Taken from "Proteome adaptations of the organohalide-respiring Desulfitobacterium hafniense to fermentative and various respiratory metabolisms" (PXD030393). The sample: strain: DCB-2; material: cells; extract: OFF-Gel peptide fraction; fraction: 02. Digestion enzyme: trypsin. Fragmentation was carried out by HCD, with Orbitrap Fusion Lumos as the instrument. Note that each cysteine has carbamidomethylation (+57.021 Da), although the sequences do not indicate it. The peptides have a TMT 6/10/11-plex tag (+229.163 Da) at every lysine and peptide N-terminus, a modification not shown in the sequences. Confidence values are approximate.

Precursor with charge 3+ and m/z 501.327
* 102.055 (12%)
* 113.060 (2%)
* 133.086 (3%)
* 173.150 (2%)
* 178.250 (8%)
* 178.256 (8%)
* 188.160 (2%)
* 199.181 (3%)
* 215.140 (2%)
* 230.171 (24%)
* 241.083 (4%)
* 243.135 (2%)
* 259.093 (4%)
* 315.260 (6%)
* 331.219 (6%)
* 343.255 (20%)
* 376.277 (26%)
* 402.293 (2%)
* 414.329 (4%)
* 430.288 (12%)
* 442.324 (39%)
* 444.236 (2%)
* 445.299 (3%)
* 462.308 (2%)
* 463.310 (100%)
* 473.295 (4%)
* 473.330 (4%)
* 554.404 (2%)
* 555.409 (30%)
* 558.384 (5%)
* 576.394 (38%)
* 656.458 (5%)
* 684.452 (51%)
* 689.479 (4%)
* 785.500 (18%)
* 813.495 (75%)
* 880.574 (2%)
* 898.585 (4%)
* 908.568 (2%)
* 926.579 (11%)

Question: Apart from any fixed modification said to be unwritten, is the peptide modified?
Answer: None to report.

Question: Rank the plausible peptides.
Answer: LVLEELLSK (confident, 99%)

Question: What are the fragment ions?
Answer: 463.310: y2+, 813.495: b5+, 684.452: b4+, 442.324: b2+, 576.394: y3+, 555.409: b3+, 376.277: y1+, 230.171: cleaved tag, 343.255: b1+, 785.500: a5+, 102.055: immonium E, 926.579: b6+, 315.260: a1+, 558.384: y3-H2O+, 656.458: a4+, 689.479: y4+, 898.585: a6+, 241.083: int. EE-H2O, 259.093: int. EE, 414.329: a2+, 445.299: y2-H2O+, 215.140: int. LE-CO, 243.135: int. LE, 908.568: b6-H2O+